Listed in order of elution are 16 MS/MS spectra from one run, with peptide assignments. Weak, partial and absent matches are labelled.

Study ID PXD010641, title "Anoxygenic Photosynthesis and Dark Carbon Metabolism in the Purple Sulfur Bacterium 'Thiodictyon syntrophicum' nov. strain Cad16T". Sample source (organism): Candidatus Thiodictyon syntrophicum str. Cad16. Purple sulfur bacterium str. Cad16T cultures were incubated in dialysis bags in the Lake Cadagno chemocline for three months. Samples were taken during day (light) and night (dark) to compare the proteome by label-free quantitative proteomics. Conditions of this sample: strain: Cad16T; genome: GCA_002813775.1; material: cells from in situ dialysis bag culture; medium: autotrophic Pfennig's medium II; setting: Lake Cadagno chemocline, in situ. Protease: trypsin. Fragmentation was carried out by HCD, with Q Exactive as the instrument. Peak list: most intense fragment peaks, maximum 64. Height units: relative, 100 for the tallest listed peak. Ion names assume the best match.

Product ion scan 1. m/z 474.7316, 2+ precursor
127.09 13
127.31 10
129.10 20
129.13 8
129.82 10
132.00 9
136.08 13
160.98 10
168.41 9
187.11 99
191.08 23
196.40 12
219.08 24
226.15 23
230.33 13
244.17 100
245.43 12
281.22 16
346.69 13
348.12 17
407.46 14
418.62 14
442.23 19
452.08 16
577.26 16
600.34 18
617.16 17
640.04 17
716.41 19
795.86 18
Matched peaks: 244.17 (y2); 600.34 (y6); 219.08 (b2); 348.12 (b3); 129.10 (y1-H2O); 226.15 (y2-H2O); 191.08 (a2); 442.23 (p-CH4SO^2+)
Suggested sequence: M(+15.99)AEAGDIPK as its M+1 isotope 50%

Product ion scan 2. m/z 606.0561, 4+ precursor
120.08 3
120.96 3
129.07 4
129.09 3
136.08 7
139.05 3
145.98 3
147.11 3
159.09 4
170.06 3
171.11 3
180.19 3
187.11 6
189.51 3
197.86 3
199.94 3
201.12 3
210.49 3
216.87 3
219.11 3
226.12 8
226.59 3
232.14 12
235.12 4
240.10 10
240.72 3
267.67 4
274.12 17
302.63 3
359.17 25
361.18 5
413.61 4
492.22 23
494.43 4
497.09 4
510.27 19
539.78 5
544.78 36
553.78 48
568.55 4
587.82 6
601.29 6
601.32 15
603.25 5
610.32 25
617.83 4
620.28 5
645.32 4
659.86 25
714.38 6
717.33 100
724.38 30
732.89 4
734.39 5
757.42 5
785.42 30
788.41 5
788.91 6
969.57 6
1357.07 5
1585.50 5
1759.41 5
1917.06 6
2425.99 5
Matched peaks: 232.14 (y2); 361.18 (y3); 492.22 (y4); 620.28 (y5); 717.33 (y6); 359.17 (y6^2+); 714.38 (b6); 785.42 (b7); 510.27 (b9^2+); 553.78 (b10^2+); 610.32 (b11^2+); 659.86 (b12^2+); 724.38 (b13^2+); 788.41 (b14^2+); 603.25 (y5-NH3); 120.08 (b2-NH3^2+); 544.78 (b10-H2O^2+); 601.32 (b11-H2O^2+); 757.42 (a7); 201.12 (internal SI); 226.12 (internal QP); 235.12 (internal PH); 788.91 (b14^2+ M+1)
Suggested sequence: RVETDLAPHSIVEQQPQMEGR as its M+1 isotope 98%
Theoretical neutral mass: 2419.1914 Da; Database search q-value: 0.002; Residues the ladder does not order: R1-L6, P8-H9, G20-R21

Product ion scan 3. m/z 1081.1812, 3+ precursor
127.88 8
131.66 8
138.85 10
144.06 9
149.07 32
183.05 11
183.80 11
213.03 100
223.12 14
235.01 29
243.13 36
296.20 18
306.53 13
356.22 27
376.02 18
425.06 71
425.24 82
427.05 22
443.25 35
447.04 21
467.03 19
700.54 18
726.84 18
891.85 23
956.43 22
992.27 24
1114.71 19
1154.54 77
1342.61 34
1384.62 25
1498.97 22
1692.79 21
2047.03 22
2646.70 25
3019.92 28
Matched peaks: 956.43 (y9); 1154.54 (y11); 1384.62 (y13); 1342.61 (y26^2+); 243.13 (b2); 356.22 (b3); 443.25 (b4); 425.24 (b4-H2O)
Suggested sequence: LELSIPDADRTQAEASSATEPTPDASETTHV as its M+2 isotope 60%

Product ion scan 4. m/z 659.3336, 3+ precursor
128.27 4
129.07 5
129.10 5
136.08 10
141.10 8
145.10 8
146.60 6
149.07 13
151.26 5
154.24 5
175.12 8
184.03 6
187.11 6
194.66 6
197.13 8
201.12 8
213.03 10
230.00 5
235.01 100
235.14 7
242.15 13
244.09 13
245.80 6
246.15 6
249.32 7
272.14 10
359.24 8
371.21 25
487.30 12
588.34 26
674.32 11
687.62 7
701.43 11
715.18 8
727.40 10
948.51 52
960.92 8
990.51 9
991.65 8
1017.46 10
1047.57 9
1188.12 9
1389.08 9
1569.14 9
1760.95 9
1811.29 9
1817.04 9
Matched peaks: 175.12 (y1); 246.15 (y2); 359.24 (y3); 487.30 (y4); 588.34 (y5); 701.43 (y6); 990.51 (y9); 145.10 (a2); 136.08 (immonium Y)
Suggested sequence: TAQFVYSSTSSDLTQIAR as its M+1 isotope 90%
Theoretical neutral mass: 1973.9694 Da; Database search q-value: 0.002; Residues the ladder does not order: T1-T9, S10-D12

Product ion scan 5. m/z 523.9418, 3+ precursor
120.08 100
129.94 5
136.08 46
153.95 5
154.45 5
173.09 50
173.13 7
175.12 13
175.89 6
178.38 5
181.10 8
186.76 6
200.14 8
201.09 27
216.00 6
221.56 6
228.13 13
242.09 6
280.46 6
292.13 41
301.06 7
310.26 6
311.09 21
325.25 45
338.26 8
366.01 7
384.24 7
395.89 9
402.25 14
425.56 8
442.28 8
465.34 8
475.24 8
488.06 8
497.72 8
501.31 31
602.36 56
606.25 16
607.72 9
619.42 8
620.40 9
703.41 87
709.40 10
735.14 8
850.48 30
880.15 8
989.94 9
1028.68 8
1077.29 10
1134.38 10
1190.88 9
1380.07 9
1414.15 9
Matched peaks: 175.12 (y1); 402.25 (y3); 501.31 (y4); 602.36 (y5); 703.41 (y6); 850.48 (y7); 201.09 (b2); 606.25 (b5); 384.24 (y3-H2O); 173.09 (a2); 200.14 (internal NI-CO); 228.13 (internal NI); 292.13 (internal YQ); 120.08 (immonium F); 136.08 (immonium Y)
Suggested sequence: AEYQNIFTTVQVR as its M+1 isotope 99%
Theoretical neutral mass: 1567.7995 Da; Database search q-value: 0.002; Residues the ladder does not order: A1-E2, Y3-N5, Q11-V12

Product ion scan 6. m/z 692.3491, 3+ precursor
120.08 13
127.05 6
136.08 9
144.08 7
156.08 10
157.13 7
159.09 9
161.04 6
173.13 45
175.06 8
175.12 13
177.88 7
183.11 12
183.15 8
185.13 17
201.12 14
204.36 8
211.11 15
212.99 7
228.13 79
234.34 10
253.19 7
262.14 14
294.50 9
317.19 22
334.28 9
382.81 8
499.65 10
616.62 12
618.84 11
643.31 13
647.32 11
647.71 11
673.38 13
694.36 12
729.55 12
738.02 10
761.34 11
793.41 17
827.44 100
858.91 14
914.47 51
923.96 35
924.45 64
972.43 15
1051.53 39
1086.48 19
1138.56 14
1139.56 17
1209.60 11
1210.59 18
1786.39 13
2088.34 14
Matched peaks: 175.12 (y1); 317.19 (y3); 827.44 (y8); 914.47 (y9); 1051.53 (y10); 1138.56 (y11); 1209.60 (y12); 923.96 (y17^2+); 228.13 (b2); 858.91 (y16-NH3^2+); 211.11 (b2-NH3); 157.13 (internal AL-CO); 185.13 (internal AL); 120.08 (immonium F); 924.45 (y17^2+ M+1); 1139.56 (y11 M+1)
Suggested sequence: VQLETFFASHSPALNDAAR as its M+1 isotope 90%
Theoretical neutral mass: 2073.0280 Da; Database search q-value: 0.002; Residues the ladder does not order: V1-Q2, L3-F7, P12-D16

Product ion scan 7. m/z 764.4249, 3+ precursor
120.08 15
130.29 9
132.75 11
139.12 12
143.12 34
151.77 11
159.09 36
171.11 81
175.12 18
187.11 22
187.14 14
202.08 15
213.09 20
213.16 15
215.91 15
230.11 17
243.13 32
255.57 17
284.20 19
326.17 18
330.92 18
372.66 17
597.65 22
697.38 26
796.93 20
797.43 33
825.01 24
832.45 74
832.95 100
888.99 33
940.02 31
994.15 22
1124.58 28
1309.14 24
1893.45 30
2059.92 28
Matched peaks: 175.12 (y1); 1124.58 (y11); 697.38 (y14^2+); 796.93 (y16^2+); 832.45 (y17^2+); 888.99 (y18^2+); 171.11 (b2); 284.20 (b3); 143.12 (a2); 797.43 (y16^2+ M+1); 832.95 (y17^2+ M+1)
Suggested sequence: AVLETIAAQGLVEHAATQGAALR as its M+1 isotope 90%
Theoretical neutral mass: 2289.2441 Da; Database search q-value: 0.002; Residues the ladder does not order: A1-V2, E4-T5, A8-Q9, G10-V12, E13-L22

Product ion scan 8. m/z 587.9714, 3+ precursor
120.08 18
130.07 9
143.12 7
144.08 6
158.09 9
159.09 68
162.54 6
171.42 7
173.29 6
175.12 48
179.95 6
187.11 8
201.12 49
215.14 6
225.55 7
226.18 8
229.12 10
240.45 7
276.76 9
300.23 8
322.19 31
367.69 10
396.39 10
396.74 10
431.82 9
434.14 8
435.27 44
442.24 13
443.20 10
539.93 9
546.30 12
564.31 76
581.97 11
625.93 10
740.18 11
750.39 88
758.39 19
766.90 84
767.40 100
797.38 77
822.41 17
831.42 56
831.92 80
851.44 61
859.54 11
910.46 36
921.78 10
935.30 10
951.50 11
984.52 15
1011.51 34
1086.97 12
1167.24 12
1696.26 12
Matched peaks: 175.12 (y1); 322.19 (y2); 435.27 (y3); 564.31 (y4); 750.39 (y5); 851.44 (y6); 766.90 (y12^2+); 831.42 (y13^2+); 229.12 (b2); 442.24 (b4); 797.38 (b7); 910.46 (b8); 1011.51 (b9); 158.09 (y1-NH3); 546.30 (y4-H2O); 758.39 (y12-NH3^2+); 822.41 (y13-H2O^2+); 201.12 (a2); 581.97 (p-NH3^3+); 215.14 (internal LT); 120.08 (immonium F); 159.09 (immonium W); 767.40 (y12^2+ M+1); 831.92 (y13^2+ M+1)
Suggested sequence: VEGRPEELTWELFR as its M+1 isotope 99%
Theoretical neutral mass: 1759.8893 Da; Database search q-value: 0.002; Residues the ladder does not order: G3-R4, P5-E7

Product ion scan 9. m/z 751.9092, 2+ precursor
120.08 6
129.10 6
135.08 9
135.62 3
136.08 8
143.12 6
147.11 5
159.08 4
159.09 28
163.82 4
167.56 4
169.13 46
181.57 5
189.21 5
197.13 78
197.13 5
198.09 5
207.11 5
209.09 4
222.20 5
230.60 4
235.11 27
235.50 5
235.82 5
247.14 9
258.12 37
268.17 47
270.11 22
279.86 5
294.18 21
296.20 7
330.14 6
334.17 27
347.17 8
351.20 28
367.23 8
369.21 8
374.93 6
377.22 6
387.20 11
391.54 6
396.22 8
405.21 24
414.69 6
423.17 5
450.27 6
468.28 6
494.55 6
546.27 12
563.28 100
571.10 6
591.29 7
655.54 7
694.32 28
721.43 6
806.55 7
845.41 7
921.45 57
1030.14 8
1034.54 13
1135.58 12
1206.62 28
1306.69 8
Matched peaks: 147.11 (y1); 294.18 (y2); 563.28 (y5); 694.32 (y6); 921.45 (y9); 1034.54 (y10); 1135.58 (y11); 1206.62 (y12); 197.13 (b2); 296.20 (b3); 367.23 (b4); 468.28 (b5); 129.10 (y1-H2O); 450.27 (b5-H2O); 169.13 (a2); 268.17 (internal PVA); 270.11 (internal PGD); 369.21 (internal PVAT); 120.08 (immonium F)
Suggested sequence: VPVATIGAVMPGDFK as its M+1 isotope 99%
Theoretical neutral mass: 1500.8010 Da; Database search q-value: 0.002; Residues the ladder does not order: V1-P2, G7-V9, P11-D13

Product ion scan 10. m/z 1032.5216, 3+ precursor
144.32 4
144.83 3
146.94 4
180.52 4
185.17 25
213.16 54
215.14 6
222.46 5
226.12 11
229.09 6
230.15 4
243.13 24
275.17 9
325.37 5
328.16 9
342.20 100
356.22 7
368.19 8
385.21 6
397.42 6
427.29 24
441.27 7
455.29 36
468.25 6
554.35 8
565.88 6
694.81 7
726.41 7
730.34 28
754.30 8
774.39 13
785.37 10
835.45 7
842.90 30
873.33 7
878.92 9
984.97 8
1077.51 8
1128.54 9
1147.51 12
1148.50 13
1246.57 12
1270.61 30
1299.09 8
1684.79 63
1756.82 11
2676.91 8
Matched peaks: 275.17 (y3); 774.39 (y8); 1147.51 (y11); 1246.57 (y12); 730.34 (y15^2+); 1684.79 (y17); 842.90 (y17^2+); 984.97 (y20^2+); 1077.51 (y22^2+); 1270.61 (y26^2+); 213.16 (b2); 342.20 (b3); 455.29 (b4); 554.35 (b5); 726.41 (b7); 785.37 (y16-H2O^2+); 185.17 (a2); 427.29 (a4); 215.14 (internal IT); 226.12 (internal PQ); 229.09 (internal NN); 243.13 (internal LE); 328.16 (internal NNV); 356.22 (internal LEI); 368.19 (internal APQA); 385.21 (internal IVGD); 1148.50 (y11 M+1)
Suggested sequence: VLEIVGDITANNVAPQAAAVDEEGSHFAAGK as its M+2 isotope 90%
Theoretical neutral mass: 3092.5415 Da; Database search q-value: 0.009; Residues the ladder does not order: V1-L2, G6-D7, I8-T9, A10-N11, N12-A14, P15-Q16, D21-E23, G24-A28, A29-K31

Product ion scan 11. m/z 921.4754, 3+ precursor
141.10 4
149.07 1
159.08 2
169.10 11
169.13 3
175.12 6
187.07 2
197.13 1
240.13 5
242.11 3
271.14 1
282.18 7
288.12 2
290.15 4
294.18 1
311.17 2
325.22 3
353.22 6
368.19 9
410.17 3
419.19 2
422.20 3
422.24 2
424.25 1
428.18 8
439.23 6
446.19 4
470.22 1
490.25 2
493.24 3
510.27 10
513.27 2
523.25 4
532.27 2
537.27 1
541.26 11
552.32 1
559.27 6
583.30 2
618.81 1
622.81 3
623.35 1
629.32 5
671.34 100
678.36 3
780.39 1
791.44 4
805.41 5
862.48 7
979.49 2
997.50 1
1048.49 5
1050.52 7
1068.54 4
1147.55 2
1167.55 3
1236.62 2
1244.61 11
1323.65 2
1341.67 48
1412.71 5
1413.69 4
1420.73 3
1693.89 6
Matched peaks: 175.12 (y1); 290.15 (y2); 419.19 (y3); 532.27 (y4); 805.41 (y7); 1048.49 (y9); 1147.55 (y10); 1244.61 (y11); 622.81 (y11^2+); 1341.67 (y12); 671.34 (y12^2+); 1412.71 (y13); 1693.89 (y16); 187.07 (b2); 288.12 (b3); 446.19 (b5); 559.27 (b6); 997.50 (b11); 1068.54 (b12); 1236.62 (b14); 1420.73 (b16); 1323.65 (y12-H2O); 428.18 (b5-H2O); 541.26 (b6-H2O); 780.39 (b9-H2O); 979.49 (b11-H2O); 1050.52 (b12-H2O); 159.08 (a2); 141.10 (internal PA-CO); 169.10 (internal PA); 169.13 (internal PV-CO); 197.13 (internal PV); 240.13 (internal PAA); 271.14 (internal AAQ); 282.18 (internal LPA); 294.18 (internal PPV); 311.17 (internal AAPA); 353.22 (internal LPAA); 368.19 (internal PAAQ); 422.24 (internal PPVQ); 439.23 (internal PAAQA); 510.27 (internal PAAQAA); 537.27 (internal PPVQD)
Suggested sequence: DATGTLPAAQAAPALAPPVQDTTALEDR as its M+1 isotope 99%
Theoretical neutral mass: 2760.3930 Da; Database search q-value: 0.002; Residues the ladder does not order: D1-A2, G4-T5, P7-A11, P13-A14, Q20-D21, T22-A24

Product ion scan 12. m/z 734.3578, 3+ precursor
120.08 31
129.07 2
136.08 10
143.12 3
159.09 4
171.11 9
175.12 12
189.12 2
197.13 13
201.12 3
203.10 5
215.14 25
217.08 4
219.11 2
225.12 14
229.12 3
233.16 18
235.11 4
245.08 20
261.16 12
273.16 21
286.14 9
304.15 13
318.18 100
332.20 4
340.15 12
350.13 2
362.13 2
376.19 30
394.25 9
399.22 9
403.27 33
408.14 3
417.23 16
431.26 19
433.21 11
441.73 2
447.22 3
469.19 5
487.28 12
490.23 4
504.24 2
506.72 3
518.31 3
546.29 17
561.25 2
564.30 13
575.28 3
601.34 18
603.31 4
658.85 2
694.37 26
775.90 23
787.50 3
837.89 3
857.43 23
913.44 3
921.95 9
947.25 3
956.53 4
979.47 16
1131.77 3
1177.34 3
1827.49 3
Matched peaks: 175.12 (y1); 518.31 (y4); 787.50 (y6); 394.25 (y6^2+); 487.28 (y8^2+); 601.34 (y10^2+); 658.85 (y11^2+); 694.37 (y12^2+); 775.90 (y13^2+); 857.43 (y14^2+); 921.95 (y15^2+); 979.47 (y16^2+); 956.53 (y8-NH3); 913.44 (y15-NH3^2+); 225.12 (b2-H2O); 340.15 (b3-H2O); 469.19 (b4-H2O); 215.14 (a2); 350.13 (internal YAD); 408.14 (internal DEY); 120.08 (immonium F); 136.08 (immonium Y)
Suggested sequence: ELDEYYADLDADRLPVFR as its M+1 isotope 99%
Theoretical neutral mass: 2199.0484 Da; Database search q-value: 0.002; Residues the ladder does not order: E1-L2, L9-D10, A11-D12, R13-L14, P15-F17

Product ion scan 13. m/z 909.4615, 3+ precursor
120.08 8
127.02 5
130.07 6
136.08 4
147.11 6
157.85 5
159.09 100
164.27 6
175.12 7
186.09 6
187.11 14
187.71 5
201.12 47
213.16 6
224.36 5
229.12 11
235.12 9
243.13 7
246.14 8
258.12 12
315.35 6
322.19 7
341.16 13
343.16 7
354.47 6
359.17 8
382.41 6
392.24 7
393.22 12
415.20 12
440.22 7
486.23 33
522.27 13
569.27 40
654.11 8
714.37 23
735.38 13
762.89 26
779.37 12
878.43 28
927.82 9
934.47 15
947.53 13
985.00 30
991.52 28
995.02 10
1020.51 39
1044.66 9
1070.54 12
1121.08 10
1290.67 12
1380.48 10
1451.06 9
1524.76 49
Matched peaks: 175.12 (y1); 322.19 (y2); 393.22 (y3); 522.27 (y4); 735.38 (y6); 947.53 (y8); 1290.67 (y11); 714.37 (y12^2+); 1524.76 (y13); 762.89 (y13^2+); 934.47 (y17^2+); 985.00 (y18^2+); 1020.51 (y19^2+); 229.12 (b2); 415.20 (b3); 486.23 (b4); 569.27 (b5-H2O); 201.12 (a2); 186.09 (internal GQ); 213.16 (internal LV); 235.12 (internal PH); 258.12 (internal WA); 341.16 (internal WAT-H2O); 343.16 (internal NVE); 359.17 (internal WAT); 120.08 (immonium F); 159.09 (immonium W)
Suggested sequence: DIWATVATGQASPHDDILVNVEAFR as its M+1 isotope 99%
Theoretical neutral mass: 2724.3507 Da; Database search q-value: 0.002; Residues the ladder does not order: D1-I2, T5-V6, G9-S12, D15-I17, L18-V19, N20-V21

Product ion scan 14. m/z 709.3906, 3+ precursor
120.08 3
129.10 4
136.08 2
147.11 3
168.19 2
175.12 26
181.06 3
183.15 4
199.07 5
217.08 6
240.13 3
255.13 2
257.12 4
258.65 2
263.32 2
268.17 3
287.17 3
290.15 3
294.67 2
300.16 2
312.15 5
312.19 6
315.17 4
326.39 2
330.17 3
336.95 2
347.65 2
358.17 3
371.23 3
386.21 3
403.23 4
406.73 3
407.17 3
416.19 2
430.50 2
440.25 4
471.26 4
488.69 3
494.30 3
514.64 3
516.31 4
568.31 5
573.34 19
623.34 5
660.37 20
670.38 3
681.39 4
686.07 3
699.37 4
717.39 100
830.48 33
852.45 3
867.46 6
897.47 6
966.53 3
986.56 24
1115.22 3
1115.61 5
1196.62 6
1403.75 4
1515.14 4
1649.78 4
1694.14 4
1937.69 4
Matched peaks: 175.12 (y1); 290.15 (y2); 403.23 (y3); 516.31 (y4); 573.34 (y5); 287.17 (y5^2+); 660.37 (y6); 717.39 (y7); 830.48 (y8); 986.56 (y10); 1115.61 (y11); 217.08 (b2); 330.17 (b3); 897.47 (b9); 1196.62 (b12); 386.21 (y3-NH3); 699.37 (y7-H2O); 406.73 (y8-H2O^2+); 199.07 (b2-H2O); 312.15 (b3-H2O); 623.34 (b6-H2O); 257.12 (internal GAQ); 300.16 (internal LEG); 312.19 (internal PLT); 315.17 (internal LGSG); 358.17 (internal TGAQ); 371.23 (internal SGLI); 440.25 (internal PLTGA); 568.31 (internal PLTGAQ)
Suggested sequence: ESLPLTGAQLEGVLGSGLIDR as its M+1 isotope 99%
Theoretical neutral mass: 2124.1426 Da; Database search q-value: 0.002; Residues the ladder does not order: E1-S2, P4-Q9

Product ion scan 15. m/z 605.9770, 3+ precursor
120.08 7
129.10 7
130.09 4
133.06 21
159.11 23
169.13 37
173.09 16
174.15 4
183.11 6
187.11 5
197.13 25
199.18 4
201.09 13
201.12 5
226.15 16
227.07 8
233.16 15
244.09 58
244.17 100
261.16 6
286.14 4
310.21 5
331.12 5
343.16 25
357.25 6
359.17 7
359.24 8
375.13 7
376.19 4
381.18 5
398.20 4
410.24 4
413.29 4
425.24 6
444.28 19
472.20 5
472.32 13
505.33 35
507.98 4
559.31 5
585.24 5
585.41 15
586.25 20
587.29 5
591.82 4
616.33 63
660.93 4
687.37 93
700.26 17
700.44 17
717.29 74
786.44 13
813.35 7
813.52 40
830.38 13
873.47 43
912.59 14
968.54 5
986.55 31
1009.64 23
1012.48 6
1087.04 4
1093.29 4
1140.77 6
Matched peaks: 244.17 (y2); 357.25 (y3); 444.28 (y4); 559.31 (y5); 616.33 (y6); 687.37 (y7); 786.44 (y8); 873.47 (y9); 986.55 (y10); 244.09 (b2); 343.16 (b3); 472.20 (b4); 586.25 (b5); 717.29 (b6); 830.38 (b7); 129.10 (y1-H2O); 130.09 (y1-NH3); 226.15 (y2-H2O); 968.54 (y10-H2O); 227.07 (b2-NH3); 700.26 (b6-NH3); 813.35 (b7-NH3); 1012.48 (b9-H2O); 159.11 (internal SV-CO); 183.11 (internal LS-H2O); 187.11 (internal SV); 201.12 (internal LS); 331.12 (internal AGDS); 359.17 (internal NMI); 375.13 (internal ENM)
Suggested sequence: DQVENMILSVAGDSLPK 99%
Theoretical neutral mass: 1814.9084 Da; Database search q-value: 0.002; Residues the ladder does not order: D1-Q2, P16-K17

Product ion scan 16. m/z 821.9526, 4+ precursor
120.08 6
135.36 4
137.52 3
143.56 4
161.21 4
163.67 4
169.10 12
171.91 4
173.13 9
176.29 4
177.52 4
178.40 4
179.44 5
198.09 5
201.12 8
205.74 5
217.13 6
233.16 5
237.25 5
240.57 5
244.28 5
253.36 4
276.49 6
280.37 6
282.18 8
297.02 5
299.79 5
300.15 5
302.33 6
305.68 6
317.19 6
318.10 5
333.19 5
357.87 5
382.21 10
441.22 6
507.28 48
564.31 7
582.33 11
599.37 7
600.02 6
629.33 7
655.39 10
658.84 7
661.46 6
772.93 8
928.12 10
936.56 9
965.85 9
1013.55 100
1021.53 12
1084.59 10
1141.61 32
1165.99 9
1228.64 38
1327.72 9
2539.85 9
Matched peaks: 317.19 (y3); 655.39 (y7); 1013.55 (y10); 507.28 (y10^2+); 1084.59 (y11); 1141.61 (y12); 1228.64 (y13); 1327.72 (y14); 201.12 (b2); 582.33 (b6); 1021.53 (b10); 564.31 (b6-H2O); 173.13 (a2); 169.10 (internal PA); 282.18 (internal PAL); 382.21 (internal NPAV); 120.08 (immonium F)
Suggested sequence: SLNPAVNPEVPALIGASAALAVSGAPFNGPIAAAR as its M+1 isotope 90%
Theoretical neutral mass: 3282.7725 Da; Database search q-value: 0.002; Residues the ladder does not order: S1-L2, N3-V6, N7-V10, P11-A21, P26-N28, G29-A32, A33-R35